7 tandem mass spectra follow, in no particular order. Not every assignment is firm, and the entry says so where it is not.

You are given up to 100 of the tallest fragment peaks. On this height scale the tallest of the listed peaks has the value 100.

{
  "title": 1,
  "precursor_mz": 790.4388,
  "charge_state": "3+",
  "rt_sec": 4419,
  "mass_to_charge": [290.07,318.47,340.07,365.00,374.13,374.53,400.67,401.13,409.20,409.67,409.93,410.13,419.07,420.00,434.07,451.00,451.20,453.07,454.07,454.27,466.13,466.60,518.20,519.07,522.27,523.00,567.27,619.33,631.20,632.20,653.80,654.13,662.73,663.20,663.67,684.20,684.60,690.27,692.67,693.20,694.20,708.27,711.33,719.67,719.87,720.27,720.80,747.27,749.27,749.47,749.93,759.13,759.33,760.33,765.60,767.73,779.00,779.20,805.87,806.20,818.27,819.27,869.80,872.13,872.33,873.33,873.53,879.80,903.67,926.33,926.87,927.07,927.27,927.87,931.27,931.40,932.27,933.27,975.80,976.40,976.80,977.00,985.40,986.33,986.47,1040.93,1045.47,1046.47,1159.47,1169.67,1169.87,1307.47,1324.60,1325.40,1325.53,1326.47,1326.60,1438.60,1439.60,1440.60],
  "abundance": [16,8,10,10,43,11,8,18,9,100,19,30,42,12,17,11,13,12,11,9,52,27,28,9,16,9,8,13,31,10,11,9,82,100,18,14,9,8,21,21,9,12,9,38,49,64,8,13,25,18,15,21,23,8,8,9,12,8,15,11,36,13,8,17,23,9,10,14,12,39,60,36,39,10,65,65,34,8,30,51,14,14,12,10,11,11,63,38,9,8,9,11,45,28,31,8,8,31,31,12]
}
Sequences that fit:
1. [TMTpro]-EANQAINPK[Glutaryl]LLQLVEDR: highly likely
Formula: C97[13C]7H174N26[15N]2O34; Monoisotopic mass: 2368.2923 Da; Precursor error: +1.0 ppm; Stretches of unproven order: A2-N3, P8-K9, D16-R17
Fragment annotation:
290.07,y(2)
419.07,y(3)
420.00,y(3) M+1
434.07,b(1)
518.20,y(4)
519.07,y(4) M+1
619.33,b(3)
631.20,y(5)
632.20,y(5) M+1
663.20,y(10)²⁺
693.20,b(9)²⁺
720.27,y(11)²⁺
747.27,b(4)
749.27,b(10)²⁺
759.33,y(6)
760.33,y(6) M+1
805.87,b(11)²⁺
818.27,b(5)
819.27,b(5) M+1
869.80,b(12)²⁺
872.33,y(7)
873.33,y(7) M+1
926.87,b(13)²⁺
931.27,b(6)
976.40,b(14)²⁺
985.40,y(8)
1040.93,b(15)²⁺
1045.47,b(7)
1046.47,b(7) M+1
1324.60,y(10)
1438.60,y(11)
1439.60,y(11) M+1

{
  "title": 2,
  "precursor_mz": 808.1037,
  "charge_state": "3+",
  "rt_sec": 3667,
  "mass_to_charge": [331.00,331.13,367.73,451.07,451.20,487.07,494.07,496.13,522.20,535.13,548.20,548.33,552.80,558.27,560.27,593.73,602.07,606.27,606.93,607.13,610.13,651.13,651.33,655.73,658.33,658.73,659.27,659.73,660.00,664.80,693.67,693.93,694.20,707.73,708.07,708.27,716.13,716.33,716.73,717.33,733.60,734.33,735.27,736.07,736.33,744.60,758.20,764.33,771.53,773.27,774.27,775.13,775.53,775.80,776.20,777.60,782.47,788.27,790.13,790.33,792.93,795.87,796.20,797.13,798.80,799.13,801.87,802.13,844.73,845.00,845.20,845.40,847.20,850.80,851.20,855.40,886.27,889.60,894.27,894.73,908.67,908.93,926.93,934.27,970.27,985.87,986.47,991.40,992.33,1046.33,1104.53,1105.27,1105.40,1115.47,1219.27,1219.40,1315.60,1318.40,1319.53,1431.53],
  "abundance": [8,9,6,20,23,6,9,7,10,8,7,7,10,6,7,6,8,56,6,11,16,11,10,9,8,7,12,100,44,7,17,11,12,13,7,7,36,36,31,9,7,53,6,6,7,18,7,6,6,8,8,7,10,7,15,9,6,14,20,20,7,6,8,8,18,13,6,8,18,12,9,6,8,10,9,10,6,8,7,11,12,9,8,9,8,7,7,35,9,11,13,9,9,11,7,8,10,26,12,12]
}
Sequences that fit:
1. [TMTpro]-YVPR[Deamidated]AVLVDLEPGTMDSVR: about even
Fragment annotation:
552.80,y(10)²⁺ or b(7)²⁺
610.13,y(11)²⁺
659.73,y(12)²⁺ or b(9)²⁺
708.27,y(6)
716.13,y(13)²⁺ or b(10)²⁺
802.13,parent-H2O³⁺
845.20,y(8)-NH3
908.67,b(14)²⁺
991.40,y(9) or b(6)
1104.53,b(7) or y(10)
1115.47,b(18)-H2O²⁺
1219.40,y(11)
1318.40,y(12)
1319.53,y(12) M+1
1431.53,y(13)

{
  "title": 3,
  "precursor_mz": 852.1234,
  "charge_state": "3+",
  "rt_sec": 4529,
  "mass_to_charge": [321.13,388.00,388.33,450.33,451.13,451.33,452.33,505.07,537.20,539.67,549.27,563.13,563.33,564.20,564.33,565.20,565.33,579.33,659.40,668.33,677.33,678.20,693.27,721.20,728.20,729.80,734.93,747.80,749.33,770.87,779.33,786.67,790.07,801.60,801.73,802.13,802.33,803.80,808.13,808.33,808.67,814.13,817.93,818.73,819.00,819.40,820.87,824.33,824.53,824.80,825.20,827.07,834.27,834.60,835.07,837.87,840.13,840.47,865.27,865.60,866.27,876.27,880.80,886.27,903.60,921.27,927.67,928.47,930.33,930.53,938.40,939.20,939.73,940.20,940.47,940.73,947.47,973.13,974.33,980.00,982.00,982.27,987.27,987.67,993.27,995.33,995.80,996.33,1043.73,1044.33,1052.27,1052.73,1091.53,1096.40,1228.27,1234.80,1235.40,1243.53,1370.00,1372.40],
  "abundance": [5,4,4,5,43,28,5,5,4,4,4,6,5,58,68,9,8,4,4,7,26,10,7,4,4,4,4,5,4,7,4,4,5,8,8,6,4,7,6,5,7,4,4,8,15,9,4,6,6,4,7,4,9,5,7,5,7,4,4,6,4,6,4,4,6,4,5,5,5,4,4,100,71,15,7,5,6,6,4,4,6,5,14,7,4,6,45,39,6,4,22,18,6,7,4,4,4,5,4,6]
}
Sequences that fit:
1. [TMTpro]-SIYGEK[Glutaryl]FEDENFILK[TMTpro]: highly likely
Formula: C106[13C]14H182N20[15N]4O36; Monoisotopic mass: 2553.3500 Da; Precursor error: -0.6 ppm; Stretches of unproven order: S1-Y3, G4-K6, E8-E10
Fragment annotation:
451.13,y(1)
564.33,y(2)
565.20,y(2) M+1
668.33,b(3)
677.33,y(3)
678.20,y(3) M+1
729.80,y(9)²⁺
824.33,y(4)
938.40,y(5)
939.20,b(12)²⁺
987.27,b(13)-H2O²⁺ or b(13)-NH3²⁺
995.80,b(13)²⁺
1052.27,b(14)²⁺
1096.40,b(6)
1243.53,b(7)

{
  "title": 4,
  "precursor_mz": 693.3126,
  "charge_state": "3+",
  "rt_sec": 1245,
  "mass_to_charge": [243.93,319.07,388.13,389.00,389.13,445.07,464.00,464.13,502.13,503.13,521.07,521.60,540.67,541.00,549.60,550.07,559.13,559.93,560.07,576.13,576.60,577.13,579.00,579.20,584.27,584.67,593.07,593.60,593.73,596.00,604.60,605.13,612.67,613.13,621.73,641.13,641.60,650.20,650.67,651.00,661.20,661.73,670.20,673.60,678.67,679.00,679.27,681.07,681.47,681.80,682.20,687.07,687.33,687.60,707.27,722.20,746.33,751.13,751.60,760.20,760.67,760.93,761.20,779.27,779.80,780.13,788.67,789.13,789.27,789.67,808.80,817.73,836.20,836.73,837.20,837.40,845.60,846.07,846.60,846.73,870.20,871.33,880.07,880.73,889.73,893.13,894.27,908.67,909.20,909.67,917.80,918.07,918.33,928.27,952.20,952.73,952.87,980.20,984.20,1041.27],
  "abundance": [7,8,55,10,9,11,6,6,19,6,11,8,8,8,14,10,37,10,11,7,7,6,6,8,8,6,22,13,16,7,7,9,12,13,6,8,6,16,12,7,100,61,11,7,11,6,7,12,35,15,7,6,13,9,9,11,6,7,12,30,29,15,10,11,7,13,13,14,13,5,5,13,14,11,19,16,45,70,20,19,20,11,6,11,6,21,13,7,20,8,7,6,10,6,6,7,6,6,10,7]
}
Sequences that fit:
1. [TMTpro]-GGSGGSYGGGGSGGGYGGGS[Dehydrated]GSR: about even
2. [TMTpro]-GGSGGSYGGGGSGGGYGGGSGS[Dehydrated]R: less likely
The site of the modification is ambiguous.
Fragment annotation (top candidate):
319.07,y(3)
388.13,y(4)
389.00,y(4) M+1
445.07,y(5)
502.13,y(6)
503.13,y(6) M+1
549.60,b(11)²⁺
559.13,y(7)
576.13,y(15)²⁺
593.07,b(12)²⁺
604.60,y(16)²⁺
621.73,b(13)²⁺
650.20,b(14)²⁺
678.67,b(15)²⁺
687.33,parent-H2O³⁺
707.27,b(6)
722.20,y(8)
760.20,b(16)²⁺
779.27,y(9)
788.67,b(17)²⁺
836.20,y(10)
846.07,b(19)²⁺
870.20,b(7)
871.33,b(7) M+1
893.13,y(11)
894.27,y(11) M+1
980.20,y(12)
984.20,b(9)
1041.27,b(10)

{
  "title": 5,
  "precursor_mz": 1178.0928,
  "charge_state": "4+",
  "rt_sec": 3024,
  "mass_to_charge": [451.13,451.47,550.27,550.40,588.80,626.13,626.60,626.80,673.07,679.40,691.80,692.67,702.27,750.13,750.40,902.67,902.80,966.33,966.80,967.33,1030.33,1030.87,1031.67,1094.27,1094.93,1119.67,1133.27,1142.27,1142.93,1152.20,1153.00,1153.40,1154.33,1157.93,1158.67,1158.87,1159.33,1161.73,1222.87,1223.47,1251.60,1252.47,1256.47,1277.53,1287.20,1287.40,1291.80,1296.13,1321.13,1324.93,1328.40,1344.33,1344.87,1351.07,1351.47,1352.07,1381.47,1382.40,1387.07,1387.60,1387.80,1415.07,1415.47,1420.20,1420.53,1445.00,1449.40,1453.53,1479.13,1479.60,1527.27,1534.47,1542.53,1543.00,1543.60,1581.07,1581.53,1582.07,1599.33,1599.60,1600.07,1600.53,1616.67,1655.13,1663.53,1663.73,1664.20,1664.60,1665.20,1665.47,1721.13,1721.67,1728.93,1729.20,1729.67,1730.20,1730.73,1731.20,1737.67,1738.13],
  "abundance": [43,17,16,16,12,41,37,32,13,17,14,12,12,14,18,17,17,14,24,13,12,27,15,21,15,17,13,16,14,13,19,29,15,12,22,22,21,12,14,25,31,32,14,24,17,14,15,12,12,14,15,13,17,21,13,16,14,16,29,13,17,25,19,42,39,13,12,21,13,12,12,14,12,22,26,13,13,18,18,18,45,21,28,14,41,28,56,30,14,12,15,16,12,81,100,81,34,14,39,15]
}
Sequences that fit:
1. [TMTpro]-TQHEEFVTSLAQQQQQQQQQQQQLQMPQM[Oxidation]EAEVK[TMTpro] via the M+2 peak: highly likely
Formula: C186[13C]14H322N54[15N]4O68S2; Monoisotopic mass: 4706.3314 Da; Stretches of unproven order: T1-L10, P27-E30
Fragment annotation:
451.13,y(1)
550.27,y(2)
626.60,y(8)²⁺
679.40,y(3)
750.40,y(4)
902.67,b(13)²⁺
1158.87,b(17)²⁺
1222.87,b(18)²⁺
1251.60,y(8)
1324.93,y(19)²⁺
1351.07,b(20)²⁺
1415.07,b(21)²⁺
1543.00,b(23)²⁺
1581.07,y(23)²⁺
1599.33,b(24)²⁺
1616.67,y(24)²⁺
1663.53,b(25)²⁺
1729.20,b(26)²⁺

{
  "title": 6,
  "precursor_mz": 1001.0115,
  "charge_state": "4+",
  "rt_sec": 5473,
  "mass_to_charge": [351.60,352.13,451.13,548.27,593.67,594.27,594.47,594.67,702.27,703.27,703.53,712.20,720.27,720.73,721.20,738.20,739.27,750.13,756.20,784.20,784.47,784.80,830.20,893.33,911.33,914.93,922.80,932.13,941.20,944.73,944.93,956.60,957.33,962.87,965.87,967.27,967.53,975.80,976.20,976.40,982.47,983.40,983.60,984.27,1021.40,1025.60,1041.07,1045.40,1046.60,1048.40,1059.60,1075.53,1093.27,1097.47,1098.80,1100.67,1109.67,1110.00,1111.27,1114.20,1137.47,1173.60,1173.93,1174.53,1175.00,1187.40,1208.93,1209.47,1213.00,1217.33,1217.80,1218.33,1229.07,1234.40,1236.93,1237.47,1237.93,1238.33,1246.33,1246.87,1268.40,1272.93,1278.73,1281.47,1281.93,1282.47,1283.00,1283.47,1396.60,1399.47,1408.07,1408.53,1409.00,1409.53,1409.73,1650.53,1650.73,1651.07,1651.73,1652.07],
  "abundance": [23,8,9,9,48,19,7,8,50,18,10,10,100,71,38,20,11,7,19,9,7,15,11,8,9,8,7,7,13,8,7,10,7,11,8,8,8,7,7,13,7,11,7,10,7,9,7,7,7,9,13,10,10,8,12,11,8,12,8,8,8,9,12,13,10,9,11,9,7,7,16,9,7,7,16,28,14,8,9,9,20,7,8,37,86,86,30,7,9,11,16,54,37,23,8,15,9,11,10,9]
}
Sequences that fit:
1. [TMTpro]-AGVEAAAEVAATEIK[Glutaryl]MEEESGAPGVPSGNGAPGPK[TMTpro]: highly likely
Formula: C159[13C]14H280N40[15N]4O61S; Monoisotopic mass: 4000.0232 Da; Precursor error: -1.6 ppm; Stretches of unproven order: A1-V9, A11-M16, P23-V25, P26-G28, N29-A31, P32-G33
Fragment annotation:
451.13,y(1)
548.27,y(2)
593.67,y(10)²⁺
702.27,y(4)
703.27,y(4) M+1
720.27,y(13)²⁺
784.20,y(15)²⁺
944.73,y(7)
956.60,y(18)²⁺
967.27,y(26)³⁺
1021.40,y(19)²⁺
1045.40,b(17)²⁺
1110.00,b(18)²⁺
1173.60,b(10)
1174.53,b(19)²⁺
1218.33,b(20)²⁺
1246.87,b(21)²⁺
1282.47,b(22)²⁺
1408.53,b(25)²⁺
1650.53,b(31)²⁺

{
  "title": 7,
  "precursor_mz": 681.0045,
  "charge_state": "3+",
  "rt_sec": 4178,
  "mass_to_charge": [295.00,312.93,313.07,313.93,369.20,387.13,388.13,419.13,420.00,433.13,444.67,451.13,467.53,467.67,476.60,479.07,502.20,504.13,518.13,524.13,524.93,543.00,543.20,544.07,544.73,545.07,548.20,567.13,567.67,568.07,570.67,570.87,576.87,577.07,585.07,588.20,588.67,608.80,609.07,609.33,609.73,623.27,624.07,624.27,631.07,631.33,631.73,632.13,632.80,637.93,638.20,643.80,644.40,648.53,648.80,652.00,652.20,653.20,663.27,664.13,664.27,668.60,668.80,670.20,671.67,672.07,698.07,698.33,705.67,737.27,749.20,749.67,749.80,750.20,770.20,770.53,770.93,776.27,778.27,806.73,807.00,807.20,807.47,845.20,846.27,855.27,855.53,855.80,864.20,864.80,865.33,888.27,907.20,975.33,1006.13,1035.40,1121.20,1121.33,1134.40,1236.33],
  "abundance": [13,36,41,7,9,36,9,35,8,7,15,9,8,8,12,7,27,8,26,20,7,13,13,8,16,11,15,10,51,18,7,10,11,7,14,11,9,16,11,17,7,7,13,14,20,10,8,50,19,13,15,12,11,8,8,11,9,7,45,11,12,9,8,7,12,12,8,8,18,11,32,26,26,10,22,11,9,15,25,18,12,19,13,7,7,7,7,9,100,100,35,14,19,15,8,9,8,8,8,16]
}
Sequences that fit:
1. [TMTpro]-NPPGFAFVEFEDPRD: highly likely
Formula: C88[13C]7H134N20[15N]2O28; Monoisotopic mass: 2039.9913 Da; Precursor error: +0.2 ppm; Stretches of unproven order: P2-G4, F5-A6, P13-D15
Fragment annotation:
387.13,y(3)
388.13,y(3) M+1
419.13,b(1)
420.00,b(1) M+1
502.20,y(4)
504.13,y(8)²⁺
518.13,b(7)²⁺
567.67,b(8)²⁺
577.07,y(9)²⁺
623.27,b(9)-H2O²⁺
631.07,y(5)
632.13,b(9)²⁺
670.20,b(4)
770.53,b(11)²⁺
778.27,y(6)
907.20,y(7)
1035.40,b(7)
1134.40,b(8)

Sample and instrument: Material from Homo sapiens was analysed. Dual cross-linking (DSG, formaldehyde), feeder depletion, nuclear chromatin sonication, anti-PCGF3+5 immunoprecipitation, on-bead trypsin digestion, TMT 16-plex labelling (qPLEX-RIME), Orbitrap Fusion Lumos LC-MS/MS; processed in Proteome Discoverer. Sample details: material: pluripotent stem cell chromatin; extract: anti-PCGF3+5 chromatin immunoprecipitation (RIME). For digestion, trypsin was used. Recorded with CID fragmentation (instrument: Orbitrap Fusion Lumos). MS2 resolution: low (0.5 m/z tolerance).